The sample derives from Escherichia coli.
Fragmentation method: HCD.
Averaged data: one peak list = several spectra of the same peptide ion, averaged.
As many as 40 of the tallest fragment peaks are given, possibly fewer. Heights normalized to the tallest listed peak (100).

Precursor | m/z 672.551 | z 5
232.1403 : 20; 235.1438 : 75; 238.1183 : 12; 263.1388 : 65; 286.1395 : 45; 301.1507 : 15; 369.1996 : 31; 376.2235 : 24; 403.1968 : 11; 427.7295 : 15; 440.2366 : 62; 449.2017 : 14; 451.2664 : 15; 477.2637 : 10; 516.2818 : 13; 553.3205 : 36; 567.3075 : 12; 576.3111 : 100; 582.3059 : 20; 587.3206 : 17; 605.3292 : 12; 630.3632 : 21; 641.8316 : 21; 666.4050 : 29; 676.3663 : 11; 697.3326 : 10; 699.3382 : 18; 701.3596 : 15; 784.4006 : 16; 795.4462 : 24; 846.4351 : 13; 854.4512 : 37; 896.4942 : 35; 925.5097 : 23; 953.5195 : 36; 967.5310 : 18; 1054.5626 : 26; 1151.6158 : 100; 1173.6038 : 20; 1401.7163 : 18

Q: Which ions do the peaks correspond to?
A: y2 +GR = 232.14, y3 +H = 369.20, y4 +A = 440.24, y5 +I = 553.32, y6 +L = 666.41, y7 +E = 795.45, y8 +T = 896.49, y9 +A = 967.53, y10 +S = 1054.56, y11 +P = 1151.62, y11^2 = 576.31, y12^2 +M = 641.83, y15^2 +GID = 784.40, b2 +VY = 263.14, b3 +L = 376.22, b6 +ASA = 605.33, b7 +A = 676.37, y11-18^2 = 567.31, b5-18 = 516.28, b6-18 = 587.32, a2 = 235.14, internal GID = 286.14, internal ASAA = 301.15, internal YGID = 449.20

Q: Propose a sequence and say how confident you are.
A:
1. VYLASAAPEIRFPNVYGIDMPSATELIAHGR: 0.99

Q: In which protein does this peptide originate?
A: Amidophosphoribosyltransferase (purF, P0AG16), residues 391 to 421.

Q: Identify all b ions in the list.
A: b2, b3, b6 and b7.